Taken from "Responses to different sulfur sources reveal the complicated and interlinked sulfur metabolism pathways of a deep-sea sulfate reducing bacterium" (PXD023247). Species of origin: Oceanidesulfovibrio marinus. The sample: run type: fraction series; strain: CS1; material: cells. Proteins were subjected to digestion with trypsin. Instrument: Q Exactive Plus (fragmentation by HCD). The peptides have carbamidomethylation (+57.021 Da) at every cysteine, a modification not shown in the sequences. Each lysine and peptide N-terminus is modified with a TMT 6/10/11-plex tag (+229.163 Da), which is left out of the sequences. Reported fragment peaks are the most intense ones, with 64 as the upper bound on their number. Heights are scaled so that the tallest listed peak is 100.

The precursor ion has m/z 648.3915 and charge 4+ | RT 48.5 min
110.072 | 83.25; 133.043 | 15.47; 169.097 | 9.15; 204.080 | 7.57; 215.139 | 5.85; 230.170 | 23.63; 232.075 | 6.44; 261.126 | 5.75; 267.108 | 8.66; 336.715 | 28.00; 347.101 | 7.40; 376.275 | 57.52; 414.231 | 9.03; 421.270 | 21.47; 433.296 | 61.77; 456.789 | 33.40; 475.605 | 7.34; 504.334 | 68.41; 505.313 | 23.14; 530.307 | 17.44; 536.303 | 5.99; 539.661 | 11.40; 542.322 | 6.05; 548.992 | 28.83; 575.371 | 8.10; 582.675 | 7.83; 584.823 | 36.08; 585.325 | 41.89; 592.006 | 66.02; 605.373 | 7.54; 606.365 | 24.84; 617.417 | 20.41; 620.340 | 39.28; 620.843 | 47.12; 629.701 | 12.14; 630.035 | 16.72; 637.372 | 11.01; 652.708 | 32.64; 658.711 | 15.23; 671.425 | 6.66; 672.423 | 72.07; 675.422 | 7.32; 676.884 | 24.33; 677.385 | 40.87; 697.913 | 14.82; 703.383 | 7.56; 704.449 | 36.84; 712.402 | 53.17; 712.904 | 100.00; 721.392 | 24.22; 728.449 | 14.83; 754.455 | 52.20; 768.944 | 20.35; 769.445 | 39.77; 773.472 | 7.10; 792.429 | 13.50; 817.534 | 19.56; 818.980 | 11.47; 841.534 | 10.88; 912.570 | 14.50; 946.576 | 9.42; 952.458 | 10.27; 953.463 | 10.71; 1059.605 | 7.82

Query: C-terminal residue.
K, lysine.

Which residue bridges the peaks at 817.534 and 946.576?
The difference is 129.042, which corresponds to glutamate (E), residue mass 129.043.

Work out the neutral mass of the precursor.
It comes to 2589.537 Da, via (m/z − 1.00728) × 4.

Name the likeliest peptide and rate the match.
ALRDEGVTILPLHELSLAGK, 99%

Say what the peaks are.
m/z 110.07: imm. H
m/z 230.17: tag ion
m/z 376.28: y1
m/z 433.30: y2
m/z 504.33: y3
m/z 536.30: b8(2+)
m/z 542.32: y8(2+)
m/z 548.99: b13(3+)
m/z 592.01: b14(3+)
m/z 617.42: y4
m/z 629.70: b15(3+)
m/z 630.04: b15(3+) 13C
m/z 658.71: b16(3+)
m/z 697.91: b11(2+)
m/z 704.45: y5
m/z 754.46: b12(2+)
m/z 817.53: y6
m/z 946.58: y7
Looks chimeric with: LISGAGLAM(ox)LTPAAGK, 3+, precursor 649.06. Ions: y4 575.37, b5 671.43, y5 672.42, b6 728.45, y6 773.47, b7 841.53, b8 912.57, b9 1059.61